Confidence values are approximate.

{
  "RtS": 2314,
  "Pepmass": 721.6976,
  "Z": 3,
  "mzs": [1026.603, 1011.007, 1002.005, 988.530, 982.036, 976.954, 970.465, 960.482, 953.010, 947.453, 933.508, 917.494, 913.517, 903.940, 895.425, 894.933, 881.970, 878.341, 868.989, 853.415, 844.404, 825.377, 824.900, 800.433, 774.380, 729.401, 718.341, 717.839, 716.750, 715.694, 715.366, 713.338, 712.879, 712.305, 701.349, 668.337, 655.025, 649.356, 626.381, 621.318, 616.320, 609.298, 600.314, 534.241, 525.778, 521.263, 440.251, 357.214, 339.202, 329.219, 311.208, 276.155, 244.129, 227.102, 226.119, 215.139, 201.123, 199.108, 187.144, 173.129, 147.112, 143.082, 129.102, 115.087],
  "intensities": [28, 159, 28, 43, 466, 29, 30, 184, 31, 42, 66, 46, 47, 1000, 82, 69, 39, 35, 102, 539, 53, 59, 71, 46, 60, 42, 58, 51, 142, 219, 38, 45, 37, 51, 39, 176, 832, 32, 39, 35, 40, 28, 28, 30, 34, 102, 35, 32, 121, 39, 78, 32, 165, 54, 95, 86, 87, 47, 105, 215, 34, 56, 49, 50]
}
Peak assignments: 147.112 y1, 276.155 y2, 534.241 y4, 878.341 y7, 717.839 y12(2+), 774.380 y13(2+), 824.900 y14(2+), 853.415 y15(2+), 903.940 y16(2+), 960.482 y17(2+), 1011.007 y18(2+), 143.082 b2, 244.129 b3, 357.214 b4, 129.102 y1-H2O, 844.404 y15-H2O(2+), 894.933 y16-H2O(2+), 895.425 y16-NH3(2+), 1002.005 y18-H2O(2+), 226.119 b3-H2O, 339.202 b4-H2O, 440.251 b5-H2O, 115.087 a2, 329.219 a4, 715.694 prec-H2O(3+), 173.129 int(LS-CO), 187.144 int(TI-CO), 201.123 int(LS), 215.139 int(TI), 718.341 y12(2+) iso1
Putative IDs:
  AATITGTLSRISLNDDEEEK (0.99)
Elemental formula: C89H151N25O37; Bonds covered: 11 of 19; Neutral mass: 2162.071 Da

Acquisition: Experimental condition: run type: standard. Peptide fragmentation: HCD. No biological sample was used; the peptides were synthesised.